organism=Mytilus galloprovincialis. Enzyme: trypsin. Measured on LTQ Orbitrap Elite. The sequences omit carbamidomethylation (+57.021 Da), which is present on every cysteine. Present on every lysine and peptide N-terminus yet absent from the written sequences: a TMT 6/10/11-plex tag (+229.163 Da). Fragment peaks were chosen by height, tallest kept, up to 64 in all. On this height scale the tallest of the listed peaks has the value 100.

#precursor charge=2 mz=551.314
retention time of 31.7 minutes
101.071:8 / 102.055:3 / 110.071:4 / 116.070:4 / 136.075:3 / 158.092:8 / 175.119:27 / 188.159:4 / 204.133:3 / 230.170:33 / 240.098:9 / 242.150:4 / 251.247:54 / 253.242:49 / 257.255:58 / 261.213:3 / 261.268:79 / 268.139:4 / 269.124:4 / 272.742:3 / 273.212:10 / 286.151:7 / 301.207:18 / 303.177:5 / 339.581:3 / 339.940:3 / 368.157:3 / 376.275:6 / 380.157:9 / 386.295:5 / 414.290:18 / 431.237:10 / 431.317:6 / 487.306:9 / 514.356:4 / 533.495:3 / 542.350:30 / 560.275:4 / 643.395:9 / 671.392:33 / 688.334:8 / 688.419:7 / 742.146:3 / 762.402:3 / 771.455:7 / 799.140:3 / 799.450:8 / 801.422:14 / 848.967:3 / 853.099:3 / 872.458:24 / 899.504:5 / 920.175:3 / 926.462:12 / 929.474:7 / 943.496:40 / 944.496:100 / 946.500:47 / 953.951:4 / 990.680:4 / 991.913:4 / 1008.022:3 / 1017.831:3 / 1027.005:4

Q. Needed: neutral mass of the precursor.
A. First m/z − 1.00728, then × 2: 1100.613 Da.

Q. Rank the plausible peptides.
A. ALQEQQR
Probability: 98%

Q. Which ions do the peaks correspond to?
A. 101.071 -> imm. Q | 102.055 -> imm. E | 158.092 -> y1-NH3 | 175.119 -> y1 | 230.170 -> intact tag | 273.212 -> a1 | 286.151 -> y2-NH3 | 301.207 -> b1 | 303.177 -> y2 | 386.295 -> a2 | 414.290 -> b2 | 431.237 -> y3 | 514.356 -> a3 | 542.350 -> b3 | 560.275 -> y4 | 643.395 -> a4 | 671.392 -> b4 | 688.334 -> y5 | 771.455 -> a5 | 799.450 -> b5 | 801.422 -> y6

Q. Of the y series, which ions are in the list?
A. y1, y2, y3, y4, y5 and y6.